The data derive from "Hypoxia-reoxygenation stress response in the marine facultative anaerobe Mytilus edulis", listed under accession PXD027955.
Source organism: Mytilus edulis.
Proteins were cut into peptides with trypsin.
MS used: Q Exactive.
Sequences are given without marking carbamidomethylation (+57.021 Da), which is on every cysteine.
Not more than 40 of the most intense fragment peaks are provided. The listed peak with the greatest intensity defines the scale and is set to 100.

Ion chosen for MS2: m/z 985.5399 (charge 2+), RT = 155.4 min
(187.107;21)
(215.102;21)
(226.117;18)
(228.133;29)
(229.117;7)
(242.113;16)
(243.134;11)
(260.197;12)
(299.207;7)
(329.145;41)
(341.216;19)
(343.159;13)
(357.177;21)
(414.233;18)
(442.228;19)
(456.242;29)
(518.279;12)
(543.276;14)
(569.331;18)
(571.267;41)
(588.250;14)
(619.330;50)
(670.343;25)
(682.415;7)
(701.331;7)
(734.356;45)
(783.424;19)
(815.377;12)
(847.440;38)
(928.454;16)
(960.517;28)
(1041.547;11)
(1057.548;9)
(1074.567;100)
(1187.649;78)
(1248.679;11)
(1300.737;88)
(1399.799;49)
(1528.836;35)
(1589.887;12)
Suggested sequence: DVGGLEVLINLLDTEEIK (prob. 0.99)
Modifications: none
Explained intensity: 84%
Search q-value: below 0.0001
Protein's organism: Mytilus edulis
Stretches of unproven order: D1-V2, I17-K18
What each peak is:
(187.107;21) = a2
(215.102;21) = b2
(226.117;18) = unknown
(228.133;29) = IN internal
(229.117;7) = EV internal
(242.113;16) = unknown
(243.134;11) = LE internal
(260.197;12) = y2
(299.207;7) = unknown
(329.145;41) = b4
(341.216;19) = LIN internal
(343.159;13) = unknown
(357.177;21) = GGLE internal
(414.233;18) = a5
(442.228;19) = b5
(456.242;29) = NLLD internal
(518.279;12) = y4
(543.276;14) = a6
(569.331;18) = unknown
(571.267;41) = b6
(588.250;14) = unknown
(619.330;50) = y5
(670.343;25) = b7
(682.415;7) = unknown
(701.331;7) = unknown
(734.356;45) = y6
(783.424;19) = b8
(815.377;12) = unknown
(847.440;38) = y7
(928.454;16) = unknown
(960.517;28) = y8
(1041.547;11) = unknown
(1057.548;9) = y9-NH3
(1074.567;100) = y9
(1187.649;78) = y10
(1248.679;11) = unknown
(1300.737;88) = y11
(1399.799;49) = y12
(1528.836;35) = y13
(1589.887;12) = unknown